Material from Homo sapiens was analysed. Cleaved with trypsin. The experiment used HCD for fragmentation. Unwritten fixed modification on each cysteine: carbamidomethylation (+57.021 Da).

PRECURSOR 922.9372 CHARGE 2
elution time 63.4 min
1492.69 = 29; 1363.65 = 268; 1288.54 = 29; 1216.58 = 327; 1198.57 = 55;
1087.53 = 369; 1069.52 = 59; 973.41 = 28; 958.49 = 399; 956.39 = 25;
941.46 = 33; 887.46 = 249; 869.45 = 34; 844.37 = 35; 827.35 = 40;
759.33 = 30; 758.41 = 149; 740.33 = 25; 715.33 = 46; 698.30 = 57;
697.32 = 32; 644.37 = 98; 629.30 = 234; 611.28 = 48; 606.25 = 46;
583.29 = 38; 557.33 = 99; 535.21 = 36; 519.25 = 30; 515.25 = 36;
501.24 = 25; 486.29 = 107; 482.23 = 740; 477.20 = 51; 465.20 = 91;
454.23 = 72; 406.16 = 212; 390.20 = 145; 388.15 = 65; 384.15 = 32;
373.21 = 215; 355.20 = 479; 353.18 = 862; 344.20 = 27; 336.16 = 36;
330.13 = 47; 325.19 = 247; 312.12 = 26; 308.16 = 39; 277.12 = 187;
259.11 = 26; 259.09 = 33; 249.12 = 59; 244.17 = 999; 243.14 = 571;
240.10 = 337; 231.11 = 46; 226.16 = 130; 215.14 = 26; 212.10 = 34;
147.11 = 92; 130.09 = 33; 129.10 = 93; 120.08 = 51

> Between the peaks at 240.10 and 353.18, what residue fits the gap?
The match is leucine or isoleucine (L/I): gap 113.08, residue mass 113.08.

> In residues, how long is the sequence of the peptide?
16 residues in total.

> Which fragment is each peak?
  147.11 y1 +K
  244.17 y2 +P
  373.21 y3 +E
  486.29 y4 +L
  557.33 y5 +A
  644.37 y6 +S
  758.41 y7 +N
  887.46 y8 +E
  958.49 y9 +A
  1087.53 y10 +E
  1216.58 y11 +E
  1363.65 y12 +F
  1492.69 y13 +E
  240.10 b2 +[-17.0265]-QQ
  353.18 b3 +L
  482.23 b4 +E
  629.30 b5 +F
  1288.54 b11
  129.10 y1-H2O
  130.09 y1-NH3
  226.16 y2-H2O
  355.20 y3-H2O
  941.46 y9-NH3
  1069.52 y10-H2O
  1198.57 y11-H2O
  336.16 b3-NH3
  465.20 b4-NH3
  611.28 b5-H2O
  740.33 b6-H2O
  212.10 a2
  325.19 a3
  454.23 a4
  215.14 internal-LE-CO
  243.14 internal-LE
  249.12 internal-EF-CO
  259.09 internal-EE
  259.11 internal-EF-H2O
  277.12 internal-EF
  312.12 internal-EEA-H2O
  330.13 internal-EEA
  388.15 internal-EFE-H2O
  390.20 internal-LEF
  406.16 internal-EFE
  477.20 internal-FEEA
  519.25 internal-LEFE
  535.21 internal-EFEE
  120.08 imm F

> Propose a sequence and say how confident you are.
[-17.0265]-QQLEFEEAENSALEPK
Chance of being right: 0.99